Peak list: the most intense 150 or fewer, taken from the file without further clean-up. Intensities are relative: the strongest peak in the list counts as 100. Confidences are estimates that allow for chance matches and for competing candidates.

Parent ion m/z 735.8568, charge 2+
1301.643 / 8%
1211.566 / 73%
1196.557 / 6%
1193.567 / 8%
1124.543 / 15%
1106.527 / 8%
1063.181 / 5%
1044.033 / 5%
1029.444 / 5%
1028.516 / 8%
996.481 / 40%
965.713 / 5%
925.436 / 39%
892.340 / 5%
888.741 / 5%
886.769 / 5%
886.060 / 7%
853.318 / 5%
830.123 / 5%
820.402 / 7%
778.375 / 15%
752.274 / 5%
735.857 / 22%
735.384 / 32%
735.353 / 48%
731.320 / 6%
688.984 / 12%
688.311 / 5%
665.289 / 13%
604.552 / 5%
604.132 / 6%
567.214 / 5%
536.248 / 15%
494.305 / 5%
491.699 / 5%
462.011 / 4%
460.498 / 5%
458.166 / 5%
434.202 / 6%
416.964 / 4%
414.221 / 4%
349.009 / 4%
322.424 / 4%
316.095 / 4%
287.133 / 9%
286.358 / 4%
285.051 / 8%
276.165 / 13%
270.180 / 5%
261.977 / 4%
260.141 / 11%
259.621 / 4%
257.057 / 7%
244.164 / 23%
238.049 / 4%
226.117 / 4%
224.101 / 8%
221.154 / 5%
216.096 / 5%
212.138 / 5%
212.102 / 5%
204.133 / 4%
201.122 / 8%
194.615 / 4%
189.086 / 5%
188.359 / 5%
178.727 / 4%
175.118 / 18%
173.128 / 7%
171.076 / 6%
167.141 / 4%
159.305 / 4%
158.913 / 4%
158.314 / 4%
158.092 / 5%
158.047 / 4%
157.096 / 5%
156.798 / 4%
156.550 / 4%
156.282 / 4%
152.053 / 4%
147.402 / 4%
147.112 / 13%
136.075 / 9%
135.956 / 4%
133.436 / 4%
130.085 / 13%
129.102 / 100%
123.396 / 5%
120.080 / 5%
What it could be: {"MKSQAFIEMETR": 0.99}
Calculated monoisotopic mass: 1469.7007 Da; Precursor error: -1.1 ppm; Protein: Matrin-3 (MATR3, P43243); Organism: Homo sapiens; Measured neutral mass: 1469.699 Da; Order taken from the database: M1-K2, M9-E10
Labelled peaks:
120.080 → imm F
158.092 → y1-17
175.118 → y1
260.141 → b2
276.165 → y2
287.133 → internal SQA
434.202 → internal SQAF
536.248 → y4
665.289 → y5
735.857 → p^2+
778.375 → y6
925.436 → y7
996.481 → y8
1106.527 → y9-18
1124.543 → y9
1193.567 → y10-18
1211.566 → y10

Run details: The sample originates from Homo sapiens. Conditions of this sample: clinical group: histologically normal; time: fetal; material: liver; extract: basic reversed-phase peptide fractionation; method: basic reversed-phase fractionation, LTQ Orbitrap Elite; fraction: 01. Cleaved with trypsin. How were the ions fragmented? By HCD.